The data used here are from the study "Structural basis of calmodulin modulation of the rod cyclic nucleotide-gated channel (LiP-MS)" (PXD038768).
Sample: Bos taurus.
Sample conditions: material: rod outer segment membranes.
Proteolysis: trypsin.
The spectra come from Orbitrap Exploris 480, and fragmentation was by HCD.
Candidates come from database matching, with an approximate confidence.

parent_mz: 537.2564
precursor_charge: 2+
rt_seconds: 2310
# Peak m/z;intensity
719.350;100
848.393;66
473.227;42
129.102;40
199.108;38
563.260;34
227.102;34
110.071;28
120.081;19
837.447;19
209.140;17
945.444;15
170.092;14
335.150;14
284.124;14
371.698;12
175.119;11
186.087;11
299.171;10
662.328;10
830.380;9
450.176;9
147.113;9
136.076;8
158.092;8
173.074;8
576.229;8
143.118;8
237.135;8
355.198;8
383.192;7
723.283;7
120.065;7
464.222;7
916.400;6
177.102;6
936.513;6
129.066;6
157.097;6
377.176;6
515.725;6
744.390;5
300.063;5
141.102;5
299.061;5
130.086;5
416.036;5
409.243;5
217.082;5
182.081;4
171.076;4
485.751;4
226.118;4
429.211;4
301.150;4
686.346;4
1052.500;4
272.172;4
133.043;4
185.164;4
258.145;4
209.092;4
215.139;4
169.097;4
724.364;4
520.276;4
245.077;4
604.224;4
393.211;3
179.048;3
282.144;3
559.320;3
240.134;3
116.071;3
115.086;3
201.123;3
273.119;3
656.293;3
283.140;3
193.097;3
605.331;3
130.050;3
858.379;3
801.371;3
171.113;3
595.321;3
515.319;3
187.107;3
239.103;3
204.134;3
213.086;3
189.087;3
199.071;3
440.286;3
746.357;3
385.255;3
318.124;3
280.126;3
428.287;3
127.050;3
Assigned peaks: 719.35 -> y6+, 848.39 -> y7+, 473.23 -> y8++, 563.26 -> y4+, 945.44 -> y8+, 335.15 -> y2+, 284.12 -> PEG internal, 662.33 -> y5+, 830.38 -> y7-H2O+, 450.18 -> y3+, 383.19 -> PEGV internal, 464.22 -> y8-H2O++, 129.07 -> b2+, 226.12 -> b3+, 133.04 -> immonium C(cam), 179.05 -> y1+, 318.12 -> y2-NH3+
Best hit: GAPEGVIDRC[Carbamidomethyl]
Probability correct: 99%
Modified residues: carbamidomethylation on C10; Formula: C43H72N14O16S; Theoretical neutral mass: 1072.4971 Da; Error: +1.0 ppm; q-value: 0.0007; Neutral mass: 1072.498 Da; Residues whose order the peaks leave open: G1-A2